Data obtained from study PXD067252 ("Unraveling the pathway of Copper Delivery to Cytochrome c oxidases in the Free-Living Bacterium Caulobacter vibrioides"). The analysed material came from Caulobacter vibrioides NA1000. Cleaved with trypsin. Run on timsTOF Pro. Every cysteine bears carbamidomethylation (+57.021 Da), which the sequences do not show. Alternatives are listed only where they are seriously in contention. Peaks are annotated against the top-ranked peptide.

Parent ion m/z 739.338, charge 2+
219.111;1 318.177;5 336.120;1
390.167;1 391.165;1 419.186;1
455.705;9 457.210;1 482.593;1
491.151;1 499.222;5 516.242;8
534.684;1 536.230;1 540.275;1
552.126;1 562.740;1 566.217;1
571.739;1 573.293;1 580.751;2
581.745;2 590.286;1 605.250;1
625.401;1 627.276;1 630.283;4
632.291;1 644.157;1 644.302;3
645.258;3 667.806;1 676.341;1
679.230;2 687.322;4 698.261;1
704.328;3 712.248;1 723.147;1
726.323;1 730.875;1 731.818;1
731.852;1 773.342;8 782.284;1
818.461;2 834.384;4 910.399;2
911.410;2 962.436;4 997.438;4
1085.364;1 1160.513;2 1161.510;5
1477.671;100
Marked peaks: 419.186 is y3 +EDR | 516.242 is y4 +P | 644.302 is y5 +Q | 773.342 is y6 +E | 910.399 is y7 +H | 455.705 is y7^2 | 997.438 is y8 +S | 499.222 is y8^2 | 1160.513 is y9 +Y | 580.751 is y9^2 | 630.283 is y10^2 +V | 219.111 is b2 +AF | 318.177 is b3 +V | 834.384 is b7 | 962.436 is b8 +Q | 627.276 is y5-NH3 | 571.739 is y9-H2O^2 | 687.322 is b6-H2O | 1477.671 is parent | 911.410 is y7 isotope
Possible peptides:
1. AFVYSHEQPEDR [0.99]
Source protein: Xylan alpha-1,2-glucuronidase (CCNA_02902, A0A0H3CDD7)
Measured neutral mass: 1476.661 Da